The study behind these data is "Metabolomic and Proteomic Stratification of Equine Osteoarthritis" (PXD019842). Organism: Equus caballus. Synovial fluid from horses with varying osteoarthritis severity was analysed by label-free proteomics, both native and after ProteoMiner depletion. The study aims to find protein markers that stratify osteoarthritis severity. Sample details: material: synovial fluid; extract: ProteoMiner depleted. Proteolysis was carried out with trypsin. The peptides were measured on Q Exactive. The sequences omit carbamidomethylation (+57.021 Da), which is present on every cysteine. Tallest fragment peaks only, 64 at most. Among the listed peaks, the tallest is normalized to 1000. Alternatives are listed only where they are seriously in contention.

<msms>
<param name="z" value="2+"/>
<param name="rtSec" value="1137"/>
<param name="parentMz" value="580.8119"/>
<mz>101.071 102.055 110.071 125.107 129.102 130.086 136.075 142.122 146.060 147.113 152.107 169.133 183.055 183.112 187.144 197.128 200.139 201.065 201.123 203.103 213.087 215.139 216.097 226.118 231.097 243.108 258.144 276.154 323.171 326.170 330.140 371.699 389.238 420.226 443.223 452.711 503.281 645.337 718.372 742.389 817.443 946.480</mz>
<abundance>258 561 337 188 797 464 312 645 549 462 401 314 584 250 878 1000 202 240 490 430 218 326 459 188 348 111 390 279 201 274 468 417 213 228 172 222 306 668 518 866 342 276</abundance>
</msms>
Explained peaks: 147.113 -> y1, 276.154 -> y2, 389.238 -> y3, 503.281 -> y4, 718.372 -> y6, 817.443 -> y7, 946.480 -> y8, 215.139 -> b2, 129.102 -> y1-H2O, 130.086 -> y1-NH3, 258.144 -> y2-H2O, 197.128 -> b2-H2O, 326.170 -> b3-H2O, 187.144 -> a2, 330.140 -> internal SQN, 443.223 -> internal SQNI, 101.071 -> immonium Q, 102.055 -> immonium E
Best hit: LTEVSQNIEK
Certainty: confident, 99%
Theoretical neutral mass: 1159.6085 Da | Error: +0.7 ppm | Explained intensity: 47% | Cleavages seen: 7 of 9 | Protein: Formin binding protein 1 (FNBP1, F7BBV7) | Species: Equus caballus | Observed mass: 1159.609 Da | Stretches of unproven order: L1-T2, S5-Q6